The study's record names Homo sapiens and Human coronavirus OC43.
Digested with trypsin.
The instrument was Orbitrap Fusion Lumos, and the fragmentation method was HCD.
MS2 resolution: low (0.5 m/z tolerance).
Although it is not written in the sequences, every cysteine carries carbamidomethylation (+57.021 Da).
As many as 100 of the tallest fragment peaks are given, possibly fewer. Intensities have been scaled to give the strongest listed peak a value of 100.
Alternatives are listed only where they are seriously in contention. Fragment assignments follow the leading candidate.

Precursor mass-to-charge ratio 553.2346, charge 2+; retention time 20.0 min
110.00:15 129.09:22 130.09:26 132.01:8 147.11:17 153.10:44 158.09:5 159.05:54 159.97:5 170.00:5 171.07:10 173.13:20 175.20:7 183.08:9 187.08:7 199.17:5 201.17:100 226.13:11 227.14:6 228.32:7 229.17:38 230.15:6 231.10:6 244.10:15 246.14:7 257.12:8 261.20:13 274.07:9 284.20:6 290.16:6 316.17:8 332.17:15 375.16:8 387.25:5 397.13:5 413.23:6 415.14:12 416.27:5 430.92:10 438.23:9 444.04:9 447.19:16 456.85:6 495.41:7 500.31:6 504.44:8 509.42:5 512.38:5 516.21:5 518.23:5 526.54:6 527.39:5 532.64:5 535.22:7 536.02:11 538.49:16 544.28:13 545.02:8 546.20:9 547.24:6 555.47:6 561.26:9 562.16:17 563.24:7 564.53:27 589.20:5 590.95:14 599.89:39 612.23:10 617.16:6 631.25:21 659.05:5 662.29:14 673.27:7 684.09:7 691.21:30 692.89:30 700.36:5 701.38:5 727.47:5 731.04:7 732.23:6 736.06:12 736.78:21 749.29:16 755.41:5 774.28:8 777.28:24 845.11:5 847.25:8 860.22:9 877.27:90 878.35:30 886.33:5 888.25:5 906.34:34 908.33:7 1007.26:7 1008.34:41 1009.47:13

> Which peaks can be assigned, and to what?
147.11 y(1) +K, 261.20 y(2) +N, 332.17 y(3) +A, 447.19 y(4) +D, 562.16 y(5) +D, 691.21 y(6) +E, 877.27 y(7) +W, 1008.34 y(8) +M, 229.17 b(2) +PM, 415.14 b(3) +W, 774.28 b(6) +EDD, 129.09 y(1)-H2O, 130.09 y(1)-NH3, 244.10 y(2)-NH3, 673.27 y(6)-H2O, 397.13 b(3)-H2O, 201.17 a(2), 516.21 a(4), 631.25 a(5), 159.05 W immonium, 563.24 y(5) isotope, 878.35 y(7) isotope, 1009.47 y(8) isotope

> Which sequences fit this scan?
PMWEDDANK
Reliability: almost certain, 99%

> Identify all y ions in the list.
y1, y2, y3, y4, y5, y6, y7 and y8.

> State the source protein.
Eukaryotic translation initiation factor 4E type 2 (EIF4E2, O60573, Homo sapiens), residues 122 to 130.

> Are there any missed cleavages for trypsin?
No site was missed.

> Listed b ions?
b2, b3 and b6.